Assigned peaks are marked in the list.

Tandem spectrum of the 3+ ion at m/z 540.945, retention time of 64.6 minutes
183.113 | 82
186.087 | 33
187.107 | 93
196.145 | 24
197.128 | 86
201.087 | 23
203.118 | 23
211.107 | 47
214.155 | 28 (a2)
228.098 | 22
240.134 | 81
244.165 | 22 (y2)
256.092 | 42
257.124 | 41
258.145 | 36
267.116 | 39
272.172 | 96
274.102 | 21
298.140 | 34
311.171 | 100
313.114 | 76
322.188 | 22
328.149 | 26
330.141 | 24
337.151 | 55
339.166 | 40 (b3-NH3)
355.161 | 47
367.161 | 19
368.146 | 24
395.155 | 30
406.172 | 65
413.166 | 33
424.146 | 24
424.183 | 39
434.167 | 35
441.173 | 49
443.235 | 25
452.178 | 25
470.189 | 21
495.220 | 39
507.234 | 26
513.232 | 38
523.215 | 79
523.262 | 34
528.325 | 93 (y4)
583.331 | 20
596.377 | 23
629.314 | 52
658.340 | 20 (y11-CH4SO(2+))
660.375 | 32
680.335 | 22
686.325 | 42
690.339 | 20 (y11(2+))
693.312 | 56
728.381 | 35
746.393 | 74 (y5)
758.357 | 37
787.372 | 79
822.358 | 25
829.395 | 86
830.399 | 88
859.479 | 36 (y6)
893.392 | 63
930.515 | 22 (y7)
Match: QINSM(+15.99)TALW(+31.99)QRPK
Confidence in the match: 40%
Other contenders: none in contention

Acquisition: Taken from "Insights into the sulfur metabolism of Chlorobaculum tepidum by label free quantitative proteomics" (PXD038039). Organism: Chlorobaculum tepidum TLS. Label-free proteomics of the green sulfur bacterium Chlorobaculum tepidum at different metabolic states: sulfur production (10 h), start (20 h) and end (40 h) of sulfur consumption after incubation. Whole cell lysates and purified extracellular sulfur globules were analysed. Sample conditions: material: whole cell lysate; time: 40 hours post incubation. Proteolysis was carried out with trypsin. Fragmentation method: HCD.